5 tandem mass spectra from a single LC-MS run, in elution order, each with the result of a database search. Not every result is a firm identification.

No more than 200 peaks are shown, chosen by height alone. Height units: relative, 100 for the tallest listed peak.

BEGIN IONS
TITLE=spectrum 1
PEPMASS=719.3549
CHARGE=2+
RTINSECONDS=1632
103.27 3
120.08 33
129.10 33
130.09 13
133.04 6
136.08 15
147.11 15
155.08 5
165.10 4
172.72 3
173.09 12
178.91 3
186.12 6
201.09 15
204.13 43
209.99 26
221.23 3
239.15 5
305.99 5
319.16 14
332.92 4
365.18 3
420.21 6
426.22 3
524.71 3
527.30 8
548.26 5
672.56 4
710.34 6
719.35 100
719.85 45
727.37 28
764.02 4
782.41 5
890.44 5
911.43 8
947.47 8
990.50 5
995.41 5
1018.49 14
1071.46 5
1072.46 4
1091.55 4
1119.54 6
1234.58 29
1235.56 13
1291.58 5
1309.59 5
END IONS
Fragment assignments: 129.10 is y1-H2O, 130.09 is y1-NH3, 136.08 is Imm-Y, 147.11 is y1, 155.08 is int. AT-H2O, 173.09 is int. AT, 186.12 is y2-H2O, 201.09 is int. AE, 204.13 is y2, 239.15 is b2-NH3, 319.16 is y3, 420.21 is y4, 527.30 is b4, 548.26 is y6, 710.34 is prec-H2O 2+, 719.35 is prec 2+, 719.85 is prec 2+ isotope, 727.37 is b6, 890.44 is b7, 947.47 is b8, 990.50 is a9, 1018.49 is b9, 1091.55 is a10, 1119.54 is b10, 1234.58 is b11, 1291.58 is b12
Match: VRVD[Carbamidomethyl]AEYGATDGK
Confidence: tentative, 45%
Other possibilities: [Carbamidomethyl]-VRVDAEYGATDGK, speculative, 5%

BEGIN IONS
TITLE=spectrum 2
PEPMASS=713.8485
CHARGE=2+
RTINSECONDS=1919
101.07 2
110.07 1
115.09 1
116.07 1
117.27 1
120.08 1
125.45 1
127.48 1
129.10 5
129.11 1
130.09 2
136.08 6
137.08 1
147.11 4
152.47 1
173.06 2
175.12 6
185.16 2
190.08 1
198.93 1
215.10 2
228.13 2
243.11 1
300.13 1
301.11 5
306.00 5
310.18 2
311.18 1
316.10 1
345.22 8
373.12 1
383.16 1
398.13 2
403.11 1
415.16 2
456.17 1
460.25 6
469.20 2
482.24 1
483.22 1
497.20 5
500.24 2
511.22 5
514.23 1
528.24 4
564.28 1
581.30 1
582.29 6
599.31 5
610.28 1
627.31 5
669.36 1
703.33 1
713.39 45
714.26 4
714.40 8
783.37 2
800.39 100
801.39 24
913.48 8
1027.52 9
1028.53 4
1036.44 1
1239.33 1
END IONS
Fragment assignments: 101.07 is Imm-Q, 129.11 is Imm-R, 173.06 is int. N[Deamidated]G, 175.12 is y1, 215.10 is b2, 228.13 is int. NI, 243.11 is int. QN, 300.13 is int. GQN, 301.11 is int. N[Deamidated]GQ, 345.22 is y3, 383.16 is b4-NH3, 415.16 is int. N[Deamidated]GQN, 456.17 is int. PQDD, 460.25 is y4, 497.20 is b5-NH3, 514.23 is b5, 599.31 is a6, 610.28 is b6-NH3, 627.31 is b6, 703.33 is y6, 783.37 is y7-NH3, 800.39 is y7, 801.39 is y7 isotope, 913.48 is y8, 1027.52 is y9, 1028.53 is y9 isotope
Match: VN[Deamidated]GQNIPQDDVAR
Confidence: firm, 98%
Other possibilities: none found
Theoretical neutral mass: 1425.6848 Da; From protein: Dihydrofolate synthase/folylpolyglutamate synthase (folC, Q17ZZ4); Species: Clostridioides difficile

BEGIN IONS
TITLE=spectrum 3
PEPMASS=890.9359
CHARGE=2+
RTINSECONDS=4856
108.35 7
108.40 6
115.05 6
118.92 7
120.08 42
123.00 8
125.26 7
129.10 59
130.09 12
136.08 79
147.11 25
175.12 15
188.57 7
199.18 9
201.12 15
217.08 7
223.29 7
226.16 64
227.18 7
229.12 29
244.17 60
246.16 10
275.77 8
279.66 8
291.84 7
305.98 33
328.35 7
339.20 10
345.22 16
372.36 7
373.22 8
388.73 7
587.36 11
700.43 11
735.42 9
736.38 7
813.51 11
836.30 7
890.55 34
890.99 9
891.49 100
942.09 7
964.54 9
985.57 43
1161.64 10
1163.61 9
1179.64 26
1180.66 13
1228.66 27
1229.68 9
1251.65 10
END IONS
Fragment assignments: 136.08 is Imm-Y, 175.12 is y1, 201.12 is a2, 229.12 is b2, 246.16 is y2, 587.36 is y5, 700.43 is y6, 813.51 is y7, 985.57 is y9, 1228.66 is y11
Match: EVYC[Carbamidomethyl]NEGDILLEVAR with an M+1 precursor
Confidence: firm, 99%
Other possibilities: none found
Theoretical neutral mass: 1778.8509 Da; From protein: Iron-sulfur protein (CD630_07300, Q189S3); Species: Clostridioides difficile

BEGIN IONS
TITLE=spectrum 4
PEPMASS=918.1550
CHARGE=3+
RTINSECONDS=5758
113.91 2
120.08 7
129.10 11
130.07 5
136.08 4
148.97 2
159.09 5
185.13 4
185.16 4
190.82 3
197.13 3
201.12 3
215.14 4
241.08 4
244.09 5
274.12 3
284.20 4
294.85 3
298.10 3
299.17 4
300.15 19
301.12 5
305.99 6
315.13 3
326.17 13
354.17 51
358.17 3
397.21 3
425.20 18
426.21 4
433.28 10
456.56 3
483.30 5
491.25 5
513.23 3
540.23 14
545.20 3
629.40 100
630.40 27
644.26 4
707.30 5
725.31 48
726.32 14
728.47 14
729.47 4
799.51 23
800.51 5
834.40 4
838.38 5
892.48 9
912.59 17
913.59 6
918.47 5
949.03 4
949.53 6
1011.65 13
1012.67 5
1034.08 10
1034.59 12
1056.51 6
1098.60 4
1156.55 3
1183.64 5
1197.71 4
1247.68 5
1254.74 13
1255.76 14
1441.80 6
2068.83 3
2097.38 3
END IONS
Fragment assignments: 129.10 is y1-H2O, 159.09 is Imm-W, 185.13 is int. LA, 197.13 is int. VP, 241.08 is b2-H2O, 244.09 is int. DQ, 284.20 is int. GLL, 299.17 is int. QGL, 300.15 is int. LAD, 301.12 is int. DQG, 315.13 is int. ADQ, 354.17 is b3-H2O, 425.20 is b4-H2O, 433.28 is y4, 483.30 is int. PVSAK, 540.23 is b5-H2O, 629.40 is y6, 630.40 is y6 isotope, 725.31 is b7-H2O, 726.32 is b7-H2O isotope, 728.47 is y7, 729.47 is y7 isotope, 799.51 is y8, 800.51 is y8 isotope, 892.48 is y17 2+, 912.59 is y9, 913.59 is y9 isotope, 949.03 is y18 2+, 949.53 is y18 2+ isotope, 1011.65 is y10, 1034.08 is y20 2+, 1034.59 is y20 2+ isotope, 1197.71 is y12, 1247.68 is y24 2+, 1254.74 is y13, 1255.76 is y13 isotope
Match: Q[Deamidated]ELADQGLLVEDWGGEVIAVPVSAKK
Confidence: tentative, 50%
Other possibilities: QELADQGLLVEDWGGEVIAVPVSAKK with an M+1 precursor, tentative, 40%
From protein: Translation initiation factor IF-2 (infB, Q18BH4); Species: Clostridioides difficile

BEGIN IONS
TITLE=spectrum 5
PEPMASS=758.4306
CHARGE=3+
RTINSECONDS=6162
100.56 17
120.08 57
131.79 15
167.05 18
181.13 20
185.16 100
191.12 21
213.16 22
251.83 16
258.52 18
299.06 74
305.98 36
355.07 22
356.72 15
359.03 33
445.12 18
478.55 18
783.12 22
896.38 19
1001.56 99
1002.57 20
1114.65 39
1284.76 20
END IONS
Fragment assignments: 120.08 is Imm-F, 185.16 is a2, 213.16 is b2, 1001.56 is y10, 1002.57 is y10 isotope, 1114.65 is y11, 1284.76 is y13
Match: VLFAVDELTGLIGAAAIMRPSK with an M+1 precursor
Confidence: tentative, 60%
Other possibilities: none found

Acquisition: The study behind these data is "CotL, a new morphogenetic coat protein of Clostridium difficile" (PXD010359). Source species: Clostridioides difficile 630. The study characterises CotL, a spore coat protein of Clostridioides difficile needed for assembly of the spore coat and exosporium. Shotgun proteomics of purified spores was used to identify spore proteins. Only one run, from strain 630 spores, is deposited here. Proteolysis: trypsin. The mass spectrometer used was Q Exactive HF, with HCD as the fragmentation method.